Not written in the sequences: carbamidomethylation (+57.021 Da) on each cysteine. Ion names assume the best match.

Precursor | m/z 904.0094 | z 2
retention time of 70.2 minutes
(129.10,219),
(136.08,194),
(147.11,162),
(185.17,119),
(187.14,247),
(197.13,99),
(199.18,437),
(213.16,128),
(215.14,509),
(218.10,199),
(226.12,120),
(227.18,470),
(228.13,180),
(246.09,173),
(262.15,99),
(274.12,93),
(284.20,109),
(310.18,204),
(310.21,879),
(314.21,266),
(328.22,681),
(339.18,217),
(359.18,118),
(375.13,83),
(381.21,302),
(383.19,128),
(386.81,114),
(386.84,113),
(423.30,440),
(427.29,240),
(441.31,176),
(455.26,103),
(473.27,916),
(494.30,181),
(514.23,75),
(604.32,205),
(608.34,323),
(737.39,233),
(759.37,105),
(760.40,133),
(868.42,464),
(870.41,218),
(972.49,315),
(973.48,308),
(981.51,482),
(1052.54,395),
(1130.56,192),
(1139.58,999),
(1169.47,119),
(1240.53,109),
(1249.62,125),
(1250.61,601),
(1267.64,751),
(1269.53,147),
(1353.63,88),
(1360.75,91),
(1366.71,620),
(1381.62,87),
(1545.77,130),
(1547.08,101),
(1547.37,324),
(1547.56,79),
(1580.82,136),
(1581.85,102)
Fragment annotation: {"y1+": 147.11, "y2+": 310.18, "y3+": 381.21, "y4+": 494.30, "y5+": 608.34, "y6+": 737.39, "y7+": 868.42, "y8+": 981.51, "y9+": 1052.54, "y10+": 1139.58, "y11+": 1267.64, "y12+": 1366.71, "y14+": 1580.82, "b2+": 227.18, "b3+": 328.22, "b4+": 441.31, "y1-H2O+": 129.10, "y11-H2O+": 1249.62, "y11-NH3+": 1250.61, "b3-H2O+": 310.21, "b4-H2O+": 423.30, "a2+": 199.18, "LV-CO internal": 185.17, "IT-CO internal": 187.14, "IT-H2O internal": 197.13, "LV internal": 213.16, "IT internal": 215.14, "VQ internal": 228.13, "TLV internal": 314.21, "MEN internal": 375.13, "ITLV internal": 427.29, "immonium Y": 136.08}
Hits:
- IITLVQSALMENIAYK (confident)
Mods: none
Chemical formula: C82H139N19O24S
Matched intensity: 68%
Cleavages seen: 14 of 15
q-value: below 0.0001
From protein: Trk system potassium uptake protein TrkA (trkA, A0A0B7GYY9)
Protein positions: 341-356
Observed mass: 1806.004 Da

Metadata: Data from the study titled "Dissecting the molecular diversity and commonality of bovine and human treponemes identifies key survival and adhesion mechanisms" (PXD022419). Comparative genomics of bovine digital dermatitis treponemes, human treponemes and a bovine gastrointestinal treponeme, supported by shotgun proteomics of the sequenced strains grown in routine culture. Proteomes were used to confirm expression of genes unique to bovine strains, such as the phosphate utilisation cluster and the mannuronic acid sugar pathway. Digested with trypsin. Instrument: Q Exactive.